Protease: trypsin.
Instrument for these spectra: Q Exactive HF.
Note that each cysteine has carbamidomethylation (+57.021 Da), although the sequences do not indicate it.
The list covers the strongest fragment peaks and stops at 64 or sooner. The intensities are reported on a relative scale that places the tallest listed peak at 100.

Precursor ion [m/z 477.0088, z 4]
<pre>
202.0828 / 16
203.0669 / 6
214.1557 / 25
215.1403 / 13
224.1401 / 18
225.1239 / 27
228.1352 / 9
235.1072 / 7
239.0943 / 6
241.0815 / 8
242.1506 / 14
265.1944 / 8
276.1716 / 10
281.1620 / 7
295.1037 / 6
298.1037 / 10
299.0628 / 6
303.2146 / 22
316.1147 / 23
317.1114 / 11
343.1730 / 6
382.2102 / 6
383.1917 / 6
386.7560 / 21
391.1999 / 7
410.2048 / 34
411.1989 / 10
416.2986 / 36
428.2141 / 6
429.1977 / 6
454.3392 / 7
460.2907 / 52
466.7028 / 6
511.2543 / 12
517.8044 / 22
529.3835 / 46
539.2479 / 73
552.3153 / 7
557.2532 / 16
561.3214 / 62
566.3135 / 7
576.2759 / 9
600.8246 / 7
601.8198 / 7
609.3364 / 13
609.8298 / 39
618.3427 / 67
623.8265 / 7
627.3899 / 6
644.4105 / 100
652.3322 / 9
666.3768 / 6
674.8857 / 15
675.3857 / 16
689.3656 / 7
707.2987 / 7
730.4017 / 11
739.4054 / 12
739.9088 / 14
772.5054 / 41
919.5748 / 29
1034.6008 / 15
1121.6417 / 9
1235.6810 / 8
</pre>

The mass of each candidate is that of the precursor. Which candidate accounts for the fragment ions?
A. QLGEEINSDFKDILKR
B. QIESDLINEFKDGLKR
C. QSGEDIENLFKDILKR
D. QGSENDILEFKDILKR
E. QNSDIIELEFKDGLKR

Which one? A, QLGEEINSDFKDILKR.

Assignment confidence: firm
Peak labels: 303.2146 [y2], 416.2986 [y3], 529.3835 [y4], 265.1944 [y4++], 644.4105 [y5], 772.5054 [y6], 386.7560 [y6++], 919.5748 [y7], 460.2907 [y7++], 1034.6008 [y8], 517.8044 [y8++], 1121.6417 [y9], 561.3214 [y9++], 1235.6810 [y10], 618.3427 [y10++], 674.8857 [y11++], 739.4054 [y12++], 242.1506 [b2], 428.2141 [b4], 557.2532 [b5], 627.3899 [y5-NH3], 552.3153 [y9-H2O++], 609.3364 [y10-H2O++], 609.8298 [y10-NH3++], 666.3768 [y11-NH3++], 730.4017 [y12-H2O++], 224.1401 [b2-H2O], 225.1239 [b2-NH3], 281.1620 [b3-H2O], 410.2048 [b4-H2O], 539.2479 [b5-H2O], 652.3322 [b6-H2O], 214.1557 [a2], 202.0828 [NS internal], 203.0669 [SD internal], 228.1352 [IN internal], 276.1716 [FK internal], 298.1037 [GEE-H2O internal], 316.1147 [GEE internal], 317.1114 [NSD internal], 391.1999 [DFK internal], 429.1977 [LGEE internal], 675.3857 [y11++ isotope], 739.9088 [y12++ isotope]